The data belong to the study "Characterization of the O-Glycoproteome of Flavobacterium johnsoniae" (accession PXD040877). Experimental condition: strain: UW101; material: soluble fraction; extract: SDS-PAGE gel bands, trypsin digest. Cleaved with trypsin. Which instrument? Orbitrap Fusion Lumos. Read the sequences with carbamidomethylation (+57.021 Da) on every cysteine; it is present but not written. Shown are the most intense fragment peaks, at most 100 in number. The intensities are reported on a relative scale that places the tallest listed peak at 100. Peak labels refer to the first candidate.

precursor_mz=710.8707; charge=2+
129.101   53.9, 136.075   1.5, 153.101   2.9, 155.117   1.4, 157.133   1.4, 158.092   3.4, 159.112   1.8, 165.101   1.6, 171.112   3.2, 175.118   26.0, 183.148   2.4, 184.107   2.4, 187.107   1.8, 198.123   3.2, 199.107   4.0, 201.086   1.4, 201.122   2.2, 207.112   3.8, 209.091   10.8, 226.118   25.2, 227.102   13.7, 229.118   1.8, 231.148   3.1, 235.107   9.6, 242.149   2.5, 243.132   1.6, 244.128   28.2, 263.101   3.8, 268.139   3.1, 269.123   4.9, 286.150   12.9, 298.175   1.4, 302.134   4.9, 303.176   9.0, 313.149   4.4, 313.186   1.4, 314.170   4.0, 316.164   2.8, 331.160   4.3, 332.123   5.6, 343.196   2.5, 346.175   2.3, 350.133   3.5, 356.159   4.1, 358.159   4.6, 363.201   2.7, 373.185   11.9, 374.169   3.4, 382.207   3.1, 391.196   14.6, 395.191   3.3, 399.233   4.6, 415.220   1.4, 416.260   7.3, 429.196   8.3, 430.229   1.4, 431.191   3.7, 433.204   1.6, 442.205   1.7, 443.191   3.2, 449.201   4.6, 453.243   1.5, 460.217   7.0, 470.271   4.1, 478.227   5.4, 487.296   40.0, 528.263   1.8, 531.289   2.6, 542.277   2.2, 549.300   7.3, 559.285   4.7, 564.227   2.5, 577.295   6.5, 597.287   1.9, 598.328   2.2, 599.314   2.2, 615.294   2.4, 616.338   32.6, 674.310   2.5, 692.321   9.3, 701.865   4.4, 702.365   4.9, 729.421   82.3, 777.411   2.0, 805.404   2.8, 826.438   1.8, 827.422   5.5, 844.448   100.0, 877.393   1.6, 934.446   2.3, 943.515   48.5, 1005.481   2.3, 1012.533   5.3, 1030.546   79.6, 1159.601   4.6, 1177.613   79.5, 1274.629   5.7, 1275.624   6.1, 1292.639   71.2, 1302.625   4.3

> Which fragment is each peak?
y1 +R at 175.118; y2 +Q at 303.176; y3 +L at 416.260; y4 +A at 487.296; y5 +E at 616.338; y6 +I at 729.421; y7 +D at 844.448; y8 +V at 943.515; y9 +S at 1030.546; y10 +F at 1177.613; y11 +D at 1292.639; b2 +KD at 244.128; b3 +F at 391.196; b4 +S at 478.227; b5 +V at 577.295; b6 +D at 692.321; b7 +I at 805.404; b8 +E at 934.446; b9 +A at 1005.481; y1-NH3 at 158.092; y2-NH3 at 286.150; y3-NH3 at 399.233; y4-NH3 at 470.271; y5-H2O at 598.328; y5-NH3 at 599.314; y7-H2O at 826.438; y7-NH3 at 827.422; y9-H2O at 1012.533; y10-H2O at 1159.601; y11-H2O at 1274.629; y11-NH3 at 1275.624; b2-H2O at 226.118; b2-NH3 at 227.102; b3-H2O at 373.185; b3-NH3 at 374.169; b4-H2O at 460.217; b5-H2O at 559.285; b6-H2O at 674.310; a3 at 363.201; a5 at 549.300; a7 at 777.411; precursor-H2O++ at 701.865; precursor-NH3++ at 702.365; int. SV-CO at 159.112; int. SV at 187.107; int. EA at 201.086; int. DI-CO at 201.122; int. FS-CO at 207.112; int. DI at 229.118; int. FS at 235.107; int. LQ at 242.149; int. IE at 243.132; int. DF at 263.101; int. SVD at 302.134; int. ALQ at 313.186; int. IEA at 314.170; int. DFS-H2O at 332.123; int. DFS at 350.133; int. DIE at 358.159; int. SVDI at 415.220; int. DIEA at 429.196; int. DFSV at 449.201

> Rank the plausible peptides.
KDFSVDIEALQR
Estimated confidence: near certain